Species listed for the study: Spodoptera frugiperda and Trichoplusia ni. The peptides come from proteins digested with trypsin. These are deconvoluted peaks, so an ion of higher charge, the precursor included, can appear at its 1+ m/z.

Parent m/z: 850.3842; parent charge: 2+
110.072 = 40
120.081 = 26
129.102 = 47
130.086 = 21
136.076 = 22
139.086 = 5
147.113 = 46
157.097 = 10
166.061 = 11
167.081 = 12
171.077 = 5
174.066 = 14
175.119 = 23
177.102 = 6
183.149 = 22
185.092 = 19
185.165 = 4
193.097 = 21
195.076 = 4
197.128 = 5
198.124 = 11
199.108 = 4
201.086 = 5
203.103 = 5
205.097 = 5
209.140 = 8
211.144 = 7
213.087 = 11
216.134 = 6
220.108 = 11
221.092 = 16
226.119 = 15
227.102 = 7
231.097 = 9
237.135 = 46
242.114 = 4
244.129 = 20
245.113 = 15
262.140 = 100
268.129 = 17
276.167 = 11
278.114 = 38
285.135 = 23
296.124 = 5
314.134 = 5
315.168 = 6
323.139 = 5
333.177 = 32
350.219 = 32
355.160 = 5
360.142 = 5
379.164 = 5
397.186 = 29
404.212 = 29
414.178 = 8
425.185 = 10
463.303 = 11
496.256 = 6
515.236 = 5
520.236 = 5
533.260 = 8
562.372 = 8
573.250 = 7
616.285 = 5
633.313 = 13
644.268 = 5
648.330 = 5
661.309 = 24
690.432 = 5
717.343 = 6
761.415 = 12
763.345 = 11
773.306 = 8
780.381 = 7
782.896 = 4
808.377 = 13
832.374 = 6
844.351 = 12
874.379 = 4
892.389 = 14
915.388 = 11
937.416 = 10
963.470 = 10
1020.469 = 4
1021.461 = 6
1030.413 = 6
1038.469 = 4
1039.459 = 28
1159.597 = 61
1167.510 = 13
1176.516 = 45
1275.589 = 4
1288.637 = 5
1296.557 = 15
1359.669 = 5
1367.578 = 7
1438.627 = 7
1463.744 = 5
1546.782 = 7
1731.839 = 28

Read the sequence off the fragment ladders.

A precursor at m/z 850.3842 with charge 2+ means a neutral mass of 1698.754 Da.

y series, C-terminal end first, starting from the mass of water plus a proton (19.018):
y1 147.113: +128.095 = K
y2 262.140: +115.027 = maybe D
y3 333.177: +71.037 = A
y4 404.212: +71.035 = A
y5 533.260: +129.048 = E
y7 763.345: +230.085 = a gap that could be E + T
y8 892.389: +129.044 = E
y9 1039.459: +147.070 = F
y10 1176.516: +137.057 = H
y11 1275.589: +99.073 = V
MH+ - last y ion: 424.17 = a gap, left open

b ions: N-terminus first, starting mass one proton (1.007):
b2 221.092: +220.085 = a gap that could be G + Y
b3 278.114: +57.022 = G
b4 425.185: +147.071 = F
b6 661.309: +236.124 = a gap that could be H + V
b7 808.377: +147.068 = F
b8 937.416: +129.039 = E
b9 1038.469: +101.053 = T
b10 1167.510: +129.041 = E
b11 1296.557: +129.047 = E
b12 1367.578: +71.021 = A
b13 1438.627: +71.049 = A
(MH+ - H2O) less the final b ion: 243.12 = a gap that could be D + K, or R + S

These steps get as far as [220.085 Da]GFVHFETEEAA[115.027 Da]K, leaving the gaps open.

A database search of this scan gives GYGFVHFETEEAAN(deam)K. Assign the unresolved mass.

The gap of 220.085 is GY, calculated 220.085.
The gap of 115.027 is N(deam), calculated 115.027.
Its calculated mass is 1698.753 Da, and the precursor gives 1698.754.

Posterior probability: 99%
Annotated peaks: {"imm H": 110.072, "imm F": 120.081, "y1-H2O": 129.102, "y1-NH3": 130.086, "imm Y": 136.076, "y1": 147.113, "int(GF-CO)": 177.102, "a2": 193.097, "int(EA)": 201.086, "int(ET-CO)": 203.103, "int(GF)": 205.097, "int(VH-CO)": 209.140, "int(ET-H2O)": 213.087, "b2": 221.092, "int(ET)": 231.097, "int(VH)": 237.135, "y2-H2O": 244.129, "y2-NH3": 245.113, "y2": 262.140, "b3": 278.114, "int(HF)": 285.135, "y3-H2O": 315.168, "y3": 333.177, "int(ETE)": 360.142, "a4": 397.186, "y4": 404.212, "int(HFE)": 414.178, "b4": 425.185, "y9++": 520.236, "y5": 533.260, "a6": 633.313, "b6": 661.309, "y7": 763.345, "a7": 780.381, "b7": 808.377, "y8-H2O": 874.379, "y8": 892.389, "b8": 937.416, "b9": 1038.469, "y9": 1039.459, "b10": 1167.510, "y10": 1176.516, "y11": 1275.589, "b11": 1296.557, "b12": 1367.578, "b13": 1438.627}